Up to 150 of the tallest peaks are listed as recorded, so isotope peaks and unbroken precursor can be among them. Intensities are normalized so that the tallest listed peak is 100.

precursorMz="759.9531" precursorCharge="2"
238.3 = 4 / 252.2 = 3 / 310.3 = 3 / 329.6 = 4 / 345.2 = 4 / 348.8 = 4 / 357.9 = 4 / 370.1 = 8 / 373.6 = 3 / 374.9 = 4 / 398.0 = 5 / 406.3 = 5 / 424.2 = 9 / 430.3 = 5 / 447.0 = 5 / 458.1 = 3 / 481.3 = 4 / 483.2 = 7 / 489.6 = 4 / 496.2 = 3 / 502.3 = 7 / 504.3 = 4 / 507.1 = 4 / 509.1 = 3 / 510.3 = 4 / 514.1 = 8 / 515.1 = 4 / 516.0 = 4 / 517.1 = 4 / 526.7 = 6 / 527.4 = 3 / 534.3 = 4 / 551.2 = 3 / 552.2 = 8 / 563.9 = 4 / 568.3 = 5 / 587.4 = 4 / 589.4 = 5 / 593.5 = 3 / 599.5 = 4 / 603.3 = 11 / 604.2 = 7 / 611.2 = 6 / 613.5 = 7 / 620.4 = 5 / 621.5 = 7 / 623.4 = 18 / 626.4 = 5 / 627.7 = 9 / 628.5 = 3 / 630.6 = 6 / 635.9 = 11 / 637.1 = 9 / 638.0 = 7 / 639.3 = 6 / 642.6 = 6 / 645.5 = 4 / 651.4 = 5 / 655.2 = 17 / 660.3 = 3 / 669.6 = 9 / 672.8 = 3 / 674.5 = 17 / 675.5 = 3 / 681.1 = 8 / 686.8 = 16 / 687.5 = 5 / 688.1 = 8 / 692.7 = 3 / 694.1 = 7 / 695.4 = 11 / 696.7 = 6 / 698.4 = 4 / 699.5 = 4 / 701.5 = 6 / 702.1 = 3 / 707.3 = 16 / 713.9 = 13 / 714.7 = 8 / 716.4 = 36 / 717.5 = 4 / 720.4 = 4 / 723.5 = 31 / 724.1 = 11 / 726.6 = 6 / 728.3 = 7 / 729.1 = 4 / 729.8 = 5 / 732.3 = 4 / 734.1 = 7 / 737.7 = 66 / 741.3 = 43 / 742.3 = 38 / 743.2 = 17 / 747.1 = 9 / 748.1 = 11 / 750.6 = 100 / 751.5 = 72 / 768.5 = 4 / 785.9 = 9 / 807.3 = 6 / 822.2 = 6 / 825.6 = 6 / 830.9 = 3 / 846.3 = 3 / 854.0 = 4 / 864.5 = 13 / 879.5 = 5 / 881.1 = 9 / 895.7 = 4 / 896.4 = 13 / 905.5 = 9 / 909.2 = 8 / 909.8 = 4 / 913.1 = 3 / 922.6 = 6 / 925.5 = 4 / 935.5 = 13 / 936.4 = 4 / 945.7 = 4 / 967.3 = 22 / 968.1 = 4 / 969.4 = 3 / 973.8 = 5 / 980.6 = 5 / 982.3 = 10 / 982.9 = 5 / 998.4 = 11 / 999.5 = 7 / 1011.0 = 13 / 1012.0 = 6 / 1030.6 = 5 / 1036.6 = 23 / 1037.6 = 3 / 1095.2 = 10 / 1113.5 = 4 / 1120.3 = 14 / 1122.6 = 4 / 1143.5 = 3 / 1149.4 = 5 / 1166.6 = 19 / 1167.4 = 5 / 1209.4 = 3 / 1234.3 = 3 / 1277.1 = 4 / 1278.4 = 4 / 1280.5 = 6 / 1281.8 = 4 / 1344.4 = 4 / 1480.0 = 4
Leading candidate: IQQLTALGAAQATVK(+6) (confident, 99%)
Molecular formula: C60[13C]6H117N19O21 | Error: +2.9 ppm | Bond coverage: 9 of 14 | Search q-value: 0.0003 | From protein: Prefoldin subunit 5 (Pfdn5, Q9WU28) | Position in protein: 139-153 | Protein's organism: Mus musculus | Order not fixed by the main ion series: I1-Q3, L7-A9, V14-K15
Fragment matches:
750.6: precursor-H2O++
1036.6: y11
1166.6: b12
623.4: y6
896.4: b9
864.5: y9
935.5: y10
424.2: y4
552.2: y5
370.1: b3
483.2: b4
406.3: y4-H2O
879.5: b9-NH3
1167.4: b12 isotope
534.3: y5-H2O
936.4: y10 isotope
252.2: y2
1037.6: y11 isotope

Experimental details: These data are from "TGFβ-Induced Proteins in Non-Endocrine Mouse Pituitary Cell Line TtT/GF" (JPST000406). Sample from Mus musculus. Digested with trypsin. Tandem mass spectra were obtained on LTQ Orbitrap. MS2 resolution: low (0.5 m/z tolerance).